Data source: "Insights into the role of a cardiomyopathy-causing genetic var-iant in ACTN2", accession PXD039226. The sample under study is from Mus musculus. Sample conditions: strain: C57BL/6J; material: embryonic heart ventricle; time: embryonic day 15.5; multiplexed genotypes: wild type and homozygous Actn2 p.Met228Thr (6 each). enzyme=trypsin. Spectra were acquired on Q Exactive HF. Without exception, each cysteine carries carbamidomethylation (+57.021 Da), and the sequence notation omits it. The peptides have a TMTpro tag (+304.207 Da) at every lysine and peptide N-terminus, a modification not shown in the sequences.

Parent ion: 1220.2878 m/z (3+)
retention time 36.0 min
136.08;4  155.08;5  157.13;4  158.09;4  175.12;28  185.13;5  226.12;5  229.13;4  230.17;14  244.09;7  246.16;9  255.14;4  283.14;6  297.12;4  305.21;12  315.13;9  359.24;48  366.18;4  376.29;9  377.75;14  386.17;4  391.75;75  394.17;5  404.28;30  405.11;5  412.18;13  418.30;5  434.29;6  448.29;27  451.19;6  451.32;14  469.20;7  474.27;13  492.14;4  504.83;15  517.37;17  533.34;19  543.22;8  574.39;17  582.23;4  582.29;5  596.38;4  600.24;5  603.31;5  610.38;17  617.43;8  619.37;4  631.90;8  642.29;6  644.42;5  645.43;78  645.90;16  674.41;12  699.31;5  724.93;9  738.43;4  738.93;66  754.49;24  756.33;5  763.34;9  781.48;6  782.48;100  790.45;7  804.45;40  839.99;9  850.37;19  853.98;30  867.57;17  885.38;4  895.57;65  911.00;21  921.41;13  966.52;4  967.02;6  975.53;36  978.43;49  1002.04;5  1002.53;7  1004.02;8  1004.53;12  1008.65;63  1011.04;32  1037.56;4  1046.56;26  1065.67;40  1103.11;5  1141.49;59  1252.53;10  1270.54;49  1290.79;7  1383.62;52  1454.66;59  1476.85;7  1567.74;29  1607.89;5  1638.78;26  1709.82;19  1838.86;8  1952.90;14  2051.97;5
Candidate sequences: {"VLGAHILGPGAGEMVNEAALALEYGASCEDIAR": "99%"}
PTMs: only the fixed ones
Monoisotopic mass: 3657.8456 Da
Share of listed intensity explained: 89%
Bond coverage: 31 of 32
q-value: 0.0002
Protein match: Dihydrolipoyl dehydrogenase, mitochondrial (Dld, O08749)
Protein's organism: Mus musculus
Assignments:
- 782.48: b5
- 645.43: b4
- 391.75: b5²⁺
- 738.93: b13²⁺
- 895.57: b6
- 1008.65: b7
- 1141.49: y10
- 1454.66: y13
- 1383.62: y12
- 978.43: y9
- 1270.54: y11
- 359.24: y3
- 804.45: b14²⁺
- 1065.67: b8
- 975.53: b17²⁺
- 1011.04: b18²⁺
- 404.28: b1
- 853.98: b15²⁺
- 1567.74: y14
- 175.12: y1
- 448.29: b6²⁺
- 1638.78: y15
- 1046.56: b19²⁺
- 754.49: a5
- 911.00: b16²⁺
- 1709.82: y16
- 850.37: y7
- 533.34: b8²⁺
- 574.39: b3
- 867.57: a6
- 517.37: b2
- 610.38: b10²⁺
- 645.90: b11²⁺
- 504.83: b7²⁺
- 1952.90: y18
- 412.18: internal-PGAGE
- 474.27: y4
- 921.41: y8
- 305.21: cleaved tag
- 674.41: b12²⁺
- 1252.53: y11-H2O
- 376.29: a1
- 246.16: y2
- 315.13: internal-NEA
- 763.34: y6
- 617.43: a4
- 543.22: internal-PGAGEM
- 1838.86: y17
- 1002.53: b18-NH3²⁺
- 244.09: internal-NE
- 1476.85: b13
- 1290.79: b11
- 283.14: internal-GPGA
- 967.02: b17-NH3²⁺
- 1103.11: b20²⁺
- 1607.89: b14
- 185.13: internal-AL
- 226.12: internal-PGA
- 1002.04: b18-H2O²⁺
- 155.08: internal-GP
- 405.11: internal-CED
- 603.31: y5
- 2051.97: y19
- 386.17: internal-NEAA
- 229.13: y2-NH3
- 966.52: b17-H2O²⁺
- 157.13: internal-AL-CO
- 136.08: immonium Y
- 297.12: internal-NEA-H2O
- 1037.56: b19-H2O²⁺
- 158.09: y1-NH3
- 492.14: internal-SCED